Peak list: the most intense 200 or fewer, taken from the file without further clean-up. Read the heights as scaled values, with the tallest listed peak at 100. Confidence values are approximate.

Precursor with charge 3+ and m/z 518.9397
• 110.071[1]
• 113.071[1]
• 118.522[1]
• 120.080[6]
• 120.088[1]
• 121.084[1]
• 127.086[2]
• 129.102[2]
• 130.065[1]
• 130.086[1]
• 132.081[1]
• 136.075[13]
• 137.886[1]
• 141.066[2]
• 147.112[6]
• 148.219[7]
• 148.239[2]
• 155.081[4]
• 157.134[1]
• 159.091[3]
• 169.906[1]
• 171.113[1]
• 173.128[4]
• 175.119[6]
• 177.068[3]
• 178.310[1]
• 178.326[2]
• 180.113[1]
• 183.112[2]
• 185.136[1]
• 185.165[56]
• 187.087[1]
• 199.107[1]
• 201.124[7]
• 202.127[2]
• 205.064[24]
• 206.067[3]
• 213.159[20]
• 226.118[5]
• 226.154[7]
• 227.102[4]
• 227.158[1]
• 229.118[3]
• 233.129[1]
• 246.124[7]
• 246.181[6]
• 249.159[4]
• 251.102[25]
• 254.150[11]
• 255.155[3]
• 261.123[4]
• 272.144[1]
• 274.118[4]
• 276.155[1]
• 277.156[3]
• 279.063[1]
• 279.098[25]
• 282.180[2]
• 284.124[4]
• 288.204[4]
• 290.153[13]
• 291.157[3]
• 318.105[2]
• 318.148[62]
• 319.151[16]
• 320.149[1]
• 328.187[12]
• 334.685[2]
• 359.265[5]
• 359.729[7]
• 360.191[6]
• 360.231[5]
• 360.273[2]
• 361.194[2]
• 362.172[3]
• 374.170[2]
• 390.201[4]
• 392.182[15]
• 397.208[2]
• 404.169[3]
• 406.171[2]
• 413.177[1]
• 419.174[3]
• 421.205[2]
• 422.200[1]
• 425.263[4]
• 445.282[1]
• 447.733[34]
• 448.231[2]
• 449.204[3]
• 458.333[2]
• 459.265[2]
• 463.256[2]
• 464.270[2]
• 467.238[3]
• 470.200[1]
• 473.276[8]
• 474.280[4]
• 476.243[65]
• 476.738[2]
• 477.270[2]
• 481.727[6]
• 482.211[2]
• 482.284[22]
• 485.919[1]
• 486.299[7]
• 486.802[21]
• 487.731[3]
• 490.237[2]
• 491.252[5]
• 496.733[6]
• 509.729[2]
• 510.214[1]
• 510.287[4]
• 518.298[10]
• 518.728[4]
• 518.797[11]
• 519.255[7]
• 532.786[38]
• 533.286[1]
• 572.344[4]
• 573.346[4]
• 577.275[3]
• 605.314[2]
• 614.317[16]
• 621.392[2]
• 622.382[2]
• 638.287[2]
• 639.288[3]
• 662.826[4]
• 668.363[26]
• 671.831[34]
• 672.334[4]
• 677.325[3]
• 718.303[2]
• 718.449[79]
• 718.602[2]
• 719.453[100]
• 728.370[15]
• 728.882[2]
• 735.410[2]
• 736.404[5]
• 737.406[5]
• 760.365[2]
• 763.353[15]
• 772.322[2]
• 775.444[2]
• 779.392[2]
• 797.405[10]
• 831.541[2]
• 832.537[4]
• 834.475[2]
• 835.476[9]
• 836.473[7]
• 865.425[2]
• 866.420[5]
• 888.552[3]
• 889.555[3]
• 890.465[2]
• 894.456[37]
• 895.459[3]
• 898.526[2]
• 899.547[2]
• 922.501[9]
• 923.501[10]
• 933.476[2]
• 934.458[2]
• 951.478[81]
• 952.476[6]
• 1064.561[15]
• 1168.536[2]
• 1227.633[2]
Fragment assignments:
y1	175.119
y2	288.204
y3	425.263
y4	482.284
y5	668.363
y5^2+	334.685
y6	797.405
y7	894.456
y7^2+	447.733
y8	951.478
y8^2+	476.243
y9	1064.561
y9^2+	532.786
y10	1227.633
y10^2+	614.317
y11^2+	671.831
y12^2+	728.370
y12^3+	485.919
b2	213.159
b3	328.187
b4	491.252
y4-H2O	464.270
y4-NH3^2+	233.129
y6-H2O	779.392
y6-H2O^2+	390.201
y8-H2O	933.476
y8-NH3	934.458
y8-H2O^2+	467.238
y10-H2O^2+	605.314
y11-H2O^2+	662.826
a2	185.165
a4	463.256
int. GP-CO	127.086
int. GP	155.081
int. LG	171.113
int. PE-CO	199.107
int. LD-CO	201.124
int. PE	227.102
int. LD	229.118
int. YL-CO	249.159
int. DY-CO	251.102
int. YL	277.156
int. DY	279.098
int. GPE	284.124
int. LDY	392.182
int. LGPE	397.208
int. DYLG	449.204
int. GPEW	470.200
H immonium	110.071
Y immonium	136.075
W immonium	159.091
int. LD-CO iso1	202.127
y7^2+ iso1	448.231
y9^2+ iso1	533.286
y11^2+ iso1	672.334
y7 iso1	895.459
y8 iso1	952.476
Best hit: VLDYLGPEWGHLR
Match probability: 0.99
Precursor mass error: -1.2 ppm
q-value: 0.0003
Likely also present: M(ox)GIPYVIVK (2+, m/z 518.30): y1 147.112, b2 205.064, y2 246.181, b3 318.148, y3 359.265, y4 458.333, y6 718.449, y8 888.552

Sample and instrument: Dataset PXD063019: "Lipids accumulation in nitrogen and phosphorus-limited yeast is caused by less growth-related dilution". The study covers Yarrowia lipolytica and Rhodotorula toruloides. Digestion: trypsin. MS/MS fragmentation: HCD.